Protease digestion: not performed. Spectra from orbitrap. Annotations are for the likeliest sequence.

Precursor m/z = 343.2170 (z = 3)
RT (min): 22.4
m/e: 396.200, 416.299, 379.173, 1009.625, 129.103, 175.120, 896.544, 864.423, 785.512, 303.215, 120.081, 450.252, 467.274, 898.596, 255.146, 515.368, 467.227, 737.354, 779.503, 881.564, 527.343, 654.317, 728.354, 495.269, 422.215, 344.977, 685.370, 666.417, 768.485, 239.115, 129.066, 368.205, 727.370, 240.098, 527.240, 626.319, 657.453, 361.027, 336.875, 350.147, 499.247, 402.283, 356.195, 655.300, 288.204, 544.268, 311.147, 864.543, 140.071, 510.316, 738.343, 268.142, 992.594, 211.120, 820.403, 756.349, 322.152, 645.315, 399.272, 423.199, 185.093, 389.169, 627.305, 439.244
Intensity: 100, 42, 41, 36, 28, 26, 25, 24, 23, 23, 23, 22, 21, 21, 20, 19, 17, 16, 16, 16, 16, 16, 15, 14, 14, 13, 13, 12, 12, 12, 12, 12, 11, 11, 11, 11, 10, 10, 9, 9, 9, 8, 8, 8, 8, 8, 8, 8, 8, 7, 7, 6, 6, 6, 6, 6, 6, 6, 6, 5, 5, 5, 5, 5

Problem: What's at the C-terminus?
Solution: Leucine or isoleucine [L/I].

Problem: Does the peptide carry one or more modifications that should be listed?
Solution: No.

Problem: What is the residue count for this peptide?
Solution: Its length is 8 residues.

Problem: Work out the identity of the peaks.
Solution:
288.204	y2 +RI
416.299	y3 +K
515.368	y4 +V
898.596	y7 +QRV
896.544	b7
399.272	y3-NH3
881.564	y7-NH3
240.098	b2-H2O
396.200	b3-H2O
495.269	b4-H2O

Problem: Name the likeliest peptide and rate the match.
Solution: EQRVVKRI
Estimated confidence: 0.99

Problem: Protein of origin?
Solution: Microtubule-actin cross-linking factor 1, isoforms 1/2/3/4/5 (MACF1, Q9UPN3), residues 1064 to 1071.

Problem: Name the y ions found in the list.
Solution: y2, y3, y4 and y7.

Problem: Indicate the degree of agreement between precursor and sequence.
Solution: Calculated m/z: 343.2172; error: -0.6 ppm.